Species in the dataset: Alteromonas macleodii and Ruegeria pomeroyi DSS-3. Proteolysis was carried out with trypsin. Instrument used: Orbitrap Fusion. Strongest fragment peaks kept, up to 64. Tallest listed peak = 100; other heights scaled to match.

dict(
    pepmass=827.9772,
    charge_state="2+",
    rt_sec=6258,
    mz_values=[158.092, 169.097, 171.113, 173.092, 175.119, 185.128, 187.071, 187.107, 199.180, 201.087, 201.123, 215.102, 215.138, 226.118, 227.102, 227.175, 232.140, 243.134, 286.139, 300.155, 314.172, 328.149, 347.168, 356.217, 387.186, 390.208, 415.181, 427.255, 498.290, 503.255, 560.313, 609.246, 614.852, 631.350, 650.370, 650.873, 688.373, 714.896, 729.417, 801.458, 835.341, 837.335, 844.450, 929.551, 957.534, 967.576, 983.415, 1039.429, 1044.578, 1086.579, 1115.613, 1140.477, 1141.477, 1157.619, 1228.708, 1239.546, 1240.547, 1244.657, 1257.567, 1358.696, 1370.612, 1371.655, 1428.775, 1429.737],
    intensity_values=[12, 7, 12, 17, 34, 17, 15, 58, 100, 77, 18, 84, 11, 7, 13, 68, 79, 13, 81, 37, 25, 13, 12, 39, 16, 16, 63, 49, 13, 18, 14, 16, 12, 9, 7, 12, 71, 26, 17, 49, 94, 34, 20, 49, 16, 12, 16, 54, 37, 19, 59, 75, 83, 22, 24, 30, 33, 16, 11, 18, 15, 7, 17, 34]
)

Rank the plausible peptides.
#1 LIEALADKLGAAVGASR, 0.99

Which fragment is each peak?
158.092: y1-NH3; 175.119: y1; 199.180: a2; 227.175: b2; 300.155: int. LAD; 314.172: int. IEA; 356.217: b3; 390.208: y4; 427.255: b4; 560.313: y6; 614.852: y13++; 631.350: y7; 650.370: y14++; 688.373: y8; 714.896: y15++; 801.458: y9; 929.551: y10; 967.576: b9; 1044.578: y11; 1115.613: y12; 1228.708: y13; 1428.775: y15
Looks chimeric with: DVAEVTGFPEMMDGR, charge 2, m/z 827.36; its peaks: 215.102: b2; 232.140: y2; 286.139: b3; 347.168: y3; 415.181: b4; 609.246: y5; 835.341: y7; 1039.429: y9; 1140.477: y10; 1239.546: y11